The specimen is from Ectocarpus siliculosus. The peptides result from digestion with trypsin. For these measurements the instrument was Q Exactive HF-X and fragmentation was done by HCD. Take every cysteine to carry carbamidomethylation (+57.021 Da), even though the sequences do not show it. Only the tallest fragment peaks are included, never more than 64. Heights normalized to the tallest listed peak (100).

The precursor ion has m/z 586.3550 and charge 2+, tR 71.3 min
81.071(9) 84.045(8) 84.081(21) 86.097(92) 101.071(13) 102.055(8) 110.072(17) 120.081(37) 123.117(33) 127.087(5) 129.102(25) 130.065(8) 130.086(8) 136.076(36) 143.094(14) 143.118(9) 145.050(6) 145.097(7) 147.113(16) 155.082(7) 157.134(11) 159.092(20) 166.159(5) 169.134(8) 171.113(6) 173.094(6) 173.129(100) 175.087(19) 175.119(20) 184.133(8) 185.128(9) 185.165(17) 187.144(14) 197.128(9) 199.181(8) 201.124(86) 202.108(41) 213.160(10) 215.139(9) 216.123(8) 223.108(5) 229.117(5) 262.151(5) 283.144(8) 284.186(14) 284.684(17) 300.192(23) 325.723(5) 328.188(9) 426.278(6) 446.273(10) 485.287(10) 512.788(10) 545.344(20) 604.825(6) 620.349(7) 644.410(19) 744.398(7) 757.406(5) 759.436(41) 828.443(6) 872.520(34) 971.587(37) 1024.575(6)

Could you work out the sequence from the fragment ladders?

For the precursor at m/z 586.3550 in charge state 2+, the neutral mass is 1170.695 Da.

y-ion ladder, read starting at the C-terminus, from H2O plus a proton (19.018):
y1 175.119: +156.101 = R
y2 262.151: +87.032 = S
y4 446.273: +184.122 = a gap consistent with A + L/I
y5 545.344: +99.071 = V
y6 644.410: +99.066 = V
y7 759.436: +115.026 = D
y8 872.520: +113.084 = L/I
y9 971.587: +99.067 = V
End of the y ladder to MH+: 200.12 = a gap consistent with L/I + S, or T + V

b series (read from the N-terminus; start 1.007, a proton):
b2 201.124: +200.117 = a gap consistent with L/I + S, or T + V
b3 300.192: +99.068 = V

Together the steps give <gap 200.117>VLDVV<gap 184.122>SR, with each open stretch written as its mass. Leu and Ile weigh the same, so both are written L.

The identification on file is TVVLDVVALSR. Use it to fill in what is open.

TV accounts for the 200.117 gap (calc. 200.116).
AL accounts for the 184.122 gap (calc. 184.121).
Total: 1170.697 Da calculated, 1170.695 Da from the precursor.

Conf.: firm, 99%
Peak annotations: immonium L/I (86.097); int. VA-CO (143.118); int. AL-CO (157.134); int. VA (171.113); a2 (173.129); y1 (175.119); int. AL (185.128); int. VL-CO (185.165); b2 (201.124); int. VL (213.160); int. LD (229.117); y2 (262.151); b3 (300.192); int. VLD (328.188); y4 (446.273); y5 (545.344); y6 (644.410); y7 (759.436); y8 (872.520); y9 (971.587)